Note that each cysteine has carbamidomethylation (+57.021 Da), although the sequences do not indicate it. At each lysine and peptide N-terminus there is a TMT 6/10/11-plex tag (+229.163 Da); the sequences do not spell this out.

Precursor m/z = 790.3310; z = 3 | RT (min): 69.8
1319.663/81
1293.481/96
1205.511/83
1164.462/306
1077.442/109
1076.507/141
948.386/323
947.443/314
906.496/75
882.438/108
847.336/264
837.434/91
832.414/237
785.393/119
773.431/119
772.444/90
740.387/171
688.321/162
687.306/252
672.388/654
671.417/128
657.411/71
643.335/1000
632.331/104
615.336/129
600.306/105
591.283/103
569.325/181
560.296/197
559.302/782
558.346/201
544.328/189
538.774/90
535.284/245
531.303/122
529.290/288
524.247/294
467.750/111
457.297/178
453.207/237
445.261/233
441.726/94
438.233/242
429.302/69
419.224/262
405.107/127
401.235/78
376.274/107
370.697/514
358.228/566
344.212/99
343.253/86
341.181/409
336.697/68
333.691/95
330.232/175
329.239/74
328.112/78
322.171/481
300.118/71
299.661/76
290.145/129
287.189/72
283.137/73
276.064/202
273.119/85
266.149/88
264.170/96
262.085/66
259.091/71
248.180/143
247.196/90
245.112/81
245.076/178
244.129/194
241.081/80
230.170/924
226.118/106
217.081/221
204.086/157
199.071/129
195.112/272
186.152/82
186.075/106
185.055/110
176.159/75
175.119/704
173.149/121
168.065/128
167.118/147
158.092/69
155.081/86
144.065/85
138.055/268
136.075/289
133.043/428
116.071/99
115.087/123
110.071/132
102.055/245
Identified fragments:
y1	175.119
y2	290.145
y3	453.207
y4	524.247
y5	687.306
y6	847.336
y7	948.386
y8	1077.442
y9	1164.462
b1	358.228
b2	445.261
b3	559.302
b4	672.388
b5	832.414
b6	947.443
b8	1205.511
y1-NH3	158.092
y2-NH3	273.119
a1	330.232
a3	531.303
internal-CDE	405.107
Imm-E	102.055
Imm-C(cam)	133.043
Imm-Y	136.075
tag ion	230.170
Suggested sequence: QSNICDEESETCYAYDR (confidence 99%)
Molecular formula: C93[13C]4H146N25[15N]O39S2
Precursor mass error: -3.2 ppm
Matched intensity: 41%
Precursor neutral mass: 2367.971 Da
Termini: one end was not made by the enzyme
Order not shown by the fragments: none

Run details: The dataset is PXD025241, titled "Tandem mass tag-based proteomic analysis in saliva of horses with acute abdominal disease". Sample species: Equus caballus. Sample details: material: saliva; mixed conditions: acute abdominal disease and healthy horses with pooled internal standard. Digest: trypsin. The instrument in this experiment was Q Exactive Plus.